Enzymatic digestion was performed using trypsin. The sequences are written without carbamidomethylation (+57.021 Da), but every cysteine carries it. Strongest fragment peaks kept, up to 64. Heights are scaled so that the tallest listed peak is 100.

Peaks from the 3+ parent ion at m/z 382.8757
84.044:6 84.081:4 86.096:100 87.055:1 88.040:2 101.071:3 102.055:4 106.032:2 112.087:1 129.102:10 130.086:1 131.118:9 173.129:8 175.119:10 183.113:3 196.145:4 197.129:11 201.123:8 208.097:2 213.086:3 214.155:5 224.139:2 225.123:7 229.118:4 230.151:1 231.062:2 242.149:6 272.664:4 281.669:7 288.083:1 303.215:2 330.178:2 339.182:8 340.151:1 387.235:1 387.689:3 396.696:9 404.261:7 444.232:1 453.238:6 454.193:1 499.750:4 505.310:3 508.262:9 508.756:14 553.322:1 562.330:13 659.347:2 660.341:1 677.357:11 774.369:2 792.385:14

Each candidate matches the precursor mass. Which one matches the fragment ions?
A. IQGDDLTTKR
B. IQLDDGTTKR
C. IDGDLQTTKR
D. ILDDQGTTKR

Candidate B.

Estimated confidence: 0.99
Peak assignments:
m/z 175.119: y_1 +R
m/z 303.215: y_2 +K
m/z 404.261: y_3 +T
m/z 505.310: y_4 +T
m/z 562.330: y_5 +G
m/z 281.669: y_5^2
m/z 677.357: y_6 +D
m/z 339.182: y_6^2
m/z 792.385: y_7 +D
m/z 396.696: y_7^2
m/z 453.238: y_8^2 +L
m/z 242.149: b_2 +IQ
m/z 387.235: y_3-NH3
m/z 272.664: y_5-H2O^2
m/z 659.347: y_6-H2O
m/z 330.178: y_6-H2O^2
m/z 774.369: y_7-H2O
m/z 387.689: y_7-H2O^2
m/z 444.232: y_8-H2O^2
m/z 508.262: y_9-H2O^2
m/z 508.756: y_9-NH3^2
m/z 224.139: b_2-H2O
m/z 225.123: b_2-NH3
m/z 214.155: a_2
m/z 201.123: int LD-CO
m/z 229.118: int LD
m/z 230.151: int TK
m/z 231.062: int DD
m/z 288.083: int DDG
m/z 84.044: Q-NH3 immonium
m/z 84.081: K-NH3 immonium
m/z 86.096: L/I immonium
m/z 88.040: D immonium
m/z 101.071: Q immonium
m/z 112.087: R-NH3 immonium